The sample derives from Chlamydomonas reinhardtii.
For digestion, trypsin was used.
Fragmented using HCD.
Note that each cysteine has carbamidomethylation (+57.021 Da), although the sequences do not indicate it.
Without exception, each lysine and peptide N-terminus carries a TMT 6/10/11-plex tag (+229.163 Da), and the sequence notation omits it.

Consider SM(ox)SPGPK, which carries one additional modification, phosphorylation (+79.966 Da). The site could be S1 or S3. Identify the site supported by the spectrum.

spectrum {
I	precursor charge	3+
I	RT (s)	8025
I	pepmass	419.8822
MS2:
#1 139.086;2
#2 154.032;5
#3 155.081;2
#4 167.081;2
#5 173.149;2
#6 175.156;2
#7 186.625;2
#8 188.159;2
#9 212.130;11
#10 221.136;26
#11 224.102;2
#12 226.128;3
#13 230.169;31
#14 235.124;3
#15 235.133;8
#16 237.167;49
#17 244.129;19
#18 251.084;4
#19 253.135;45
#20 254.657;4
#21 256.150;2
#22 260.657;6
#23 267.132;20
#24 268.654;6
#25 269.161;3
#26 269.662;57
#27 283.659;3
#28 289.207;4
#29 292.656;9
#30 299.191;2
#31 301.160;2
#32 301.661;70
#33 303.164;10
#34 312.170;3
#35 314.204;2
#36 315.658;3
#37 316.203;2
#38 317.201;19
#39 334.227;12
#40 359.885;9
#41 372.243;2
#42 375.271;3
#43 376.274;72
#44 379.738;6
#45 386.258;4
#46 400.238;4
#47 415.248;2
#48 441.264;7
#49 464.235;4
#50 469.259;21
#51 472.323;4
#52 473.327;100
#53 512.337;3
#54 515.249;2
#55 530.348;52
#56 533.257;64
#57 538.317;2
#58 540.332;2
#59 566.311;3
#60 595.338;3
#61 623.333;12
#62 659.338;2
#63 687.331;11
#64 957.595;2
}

The site is S3, and the peptide is written SM(ox)S(ph)PGPK. There is a fit between b1 at 317.201 and b2 at 464.235 and S3, and none between b1 at 317.201 and b2 at 464.235 and S1.

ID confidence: almost certain
Matched peaks:
155.081	int(PG)
230.169	tag ion
237.167	y2 2+
289.207	a1
314.204	y4 2+
317.201	b1
376.274	y1
400.238	b2-CH4SO
464.235	b2
473.327	y2
512.337	y3-H2O
530.348	y3
533.257	b3-H3PO4
687.331	b5-H3PO4